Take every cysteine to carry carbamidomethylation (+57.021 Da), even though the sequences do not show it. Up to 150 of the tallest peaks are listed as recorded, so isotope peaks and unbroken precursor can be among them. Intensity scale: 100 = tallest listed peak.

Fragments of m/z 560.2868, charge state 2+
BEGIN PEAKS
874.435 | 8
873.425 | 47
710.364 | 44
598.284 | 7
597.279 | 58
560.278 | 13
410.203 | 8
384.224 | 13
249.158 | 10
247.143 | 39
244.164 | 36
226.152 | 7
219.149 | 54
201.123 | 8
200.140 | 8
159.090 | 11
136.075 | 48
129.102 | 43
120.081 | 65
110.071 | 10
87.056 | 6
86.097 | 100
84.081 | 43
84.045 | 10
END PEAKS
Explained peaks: y5 (597.279); y6 +I (710.364); y7 +Y (873.425); b2 +VF (247.143); b3 +Y (410.203); a2 (219.149); L/I immonium (86.097); F immonium (120.081); Y immonium (136.075); y5+i (598.284); y7+i (874.435)
Top candidate: VFYIGSMFR
Confidence in the match: 90%
Could also be: none
Mods: none | Mass error: +0.7 ppm | Matched intensity: 69% | Bond coverage: 3 of 8 | Protein match: Histidine--tRNA ligase (hisS, Q8CWW2) | Location: 106-114 | Protein's organism: Streptococcus mutans | Measured neutral mass: 1118.559 Da | Order not shown by the fragments: V1-F2, G5-R9

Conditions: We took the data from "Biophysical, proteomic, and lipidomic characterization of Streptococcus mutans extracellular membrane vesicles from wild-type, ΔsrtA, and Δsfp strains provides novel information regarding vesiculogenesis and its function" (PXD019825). Species sampled: Streptococcus mutans serotype C. Sample details: material: cytoplasmic membrane; medium: Terleckyj defined medium; genotype: sfp deletion. The sample was digested using trypsin. Measured on Q Exactive HF.